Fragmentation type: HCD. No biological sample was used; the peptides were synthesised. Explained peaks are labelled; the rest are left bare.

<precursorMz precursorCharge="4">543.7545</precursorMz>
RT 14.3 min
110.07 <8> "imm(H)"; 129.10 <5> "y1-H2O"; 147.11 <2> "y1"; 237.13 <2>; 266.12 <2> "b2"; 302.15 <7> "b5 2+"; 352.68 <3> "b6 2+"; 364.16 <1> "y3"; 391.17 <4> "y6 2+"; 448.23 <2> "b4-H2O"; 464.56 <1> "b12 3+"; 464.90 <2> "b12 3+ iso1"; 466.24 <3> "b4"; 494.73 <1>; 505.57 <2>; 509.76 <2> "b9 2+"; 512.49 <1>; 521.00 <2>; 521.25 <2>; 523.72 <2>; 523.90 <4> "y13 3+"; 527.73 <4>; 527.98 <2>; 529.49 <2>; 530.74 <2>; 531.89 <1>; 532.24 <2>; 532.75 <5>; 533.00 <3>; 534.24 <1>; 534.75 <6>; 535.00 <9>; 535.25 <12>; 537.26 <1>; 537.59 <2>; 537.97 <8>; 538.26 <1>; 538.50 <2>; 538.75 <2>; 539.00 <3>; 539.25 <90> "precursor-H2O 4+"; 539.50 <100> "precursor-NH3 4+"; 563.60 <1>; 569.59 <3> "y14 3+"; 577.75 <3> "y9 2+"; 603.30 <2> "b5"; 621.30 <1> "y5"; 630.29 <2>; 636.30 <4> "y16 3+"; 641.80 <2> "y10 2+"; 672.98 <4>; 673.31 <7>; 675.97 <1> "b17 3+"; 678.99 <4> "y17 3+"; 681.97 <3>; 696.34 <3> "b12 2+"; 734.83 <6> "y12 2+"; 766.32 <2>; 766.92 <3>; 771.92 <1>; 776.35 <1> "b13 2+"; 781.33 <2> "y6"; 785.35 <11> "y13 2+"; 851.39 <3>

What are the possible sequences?
HQSIHTGEKPFEC(cam)KEC(cam)GK, 99%

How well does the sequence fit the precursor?
Since the calculated m/z is 543.7545, the error works out to 0.0 ppm.

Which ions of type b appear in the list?
b2, b4, b5, b6, b9, b12, b13 and b17.

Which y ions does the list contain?
y1, y3, y5, y6, y9, y10, y12, y13, y14, y16 and y17.